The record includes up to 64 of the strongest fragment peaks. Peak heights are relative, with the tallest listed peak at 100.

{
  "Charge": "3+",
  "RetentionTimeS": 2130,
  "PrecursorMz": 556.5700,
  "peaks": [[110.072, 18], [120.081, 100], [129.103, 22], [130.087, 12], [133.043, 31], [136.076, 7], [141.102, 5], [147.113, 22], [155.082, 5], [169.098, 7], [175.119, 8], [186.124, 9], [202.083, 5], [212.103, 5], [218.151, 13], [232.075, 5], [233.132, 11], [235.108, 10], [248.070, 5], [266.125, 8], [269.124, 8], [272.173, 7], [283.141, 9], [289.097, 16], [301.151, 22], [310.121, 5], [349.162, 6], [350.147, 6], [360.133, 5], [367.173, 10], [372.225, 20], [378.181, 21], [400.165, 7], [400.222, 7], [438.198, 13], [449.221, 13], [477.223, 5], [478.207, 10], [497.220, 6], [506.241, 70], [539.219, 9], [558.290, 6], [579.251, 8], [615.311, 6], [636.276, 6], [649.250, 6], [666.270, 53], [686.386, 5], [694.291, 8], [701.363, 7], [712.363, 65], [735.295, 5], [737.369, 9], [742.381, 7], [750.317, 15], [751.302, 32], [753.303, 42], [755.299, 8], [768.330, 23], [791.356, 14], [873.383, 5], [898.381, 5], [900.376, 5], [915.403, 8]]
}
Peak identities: 147.113 y1 +K, 218.151 y2 +A, 378.181 y3 +C[Carbamidomethyl], 449.221 y4 +A, 506.241 y5 +G, 666.270 y6 +C[Carbamidomethyl], 753.303 y7 +S, 900.376 y8 +F, 367.173 b3 +QTH, 768.330 b7, 915.403 b8 +F, 129.103 y1-H2O, 130.087 y1-NH3, 649.250 y6-NH3, 735.295 y7-H2O, 212.103 b2-H2O, 349.162 b3-H2O, 350.147 b3-NH3, 477.223 b4-H2O, 478.207 b4-NH3, 579.251 b5-NH3, 636.276 b6-NH3, 750.317 b7-H2O, 751.302 b7-NH3, 232.075 int. AC[Carbamidomethyl], 235.108 int. FS, 248.070 int. SC[Carbamidomethyl], 266.125 int. HQ, 289.097 int. C[Carbamidomethyl]GA, 360.133 int. GAC[Carbamidomethyl]A, 110.072 imm H, 120.081 imm F, 133.043 imm C(cam)
Interpretation: QTHQTGDFSC[Carbamidomethyl]GAC[Carbamidomethyl]AK
Match confidence: very high
Mods: carbamidomethylation on C10 and carbamidomethylation on C13 | Molecular formula: C66H102N22O25S2 | Calculated mass: 1666.6828 Da | Error: +3.2 ppm | Protein: Zinc finger protein 646 (ZNF646, O15015) | Species: Homo sapiens | Precursor neutral mass: 1666.688 Da

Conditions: The sample was sourced from Homo sapiens. The sample: strain: HEK293T; material: cells; method: Q Exactive, data-dependent MS/MS. Proteins were subjected to digestion with trypsin. Fragmentation used: HCD.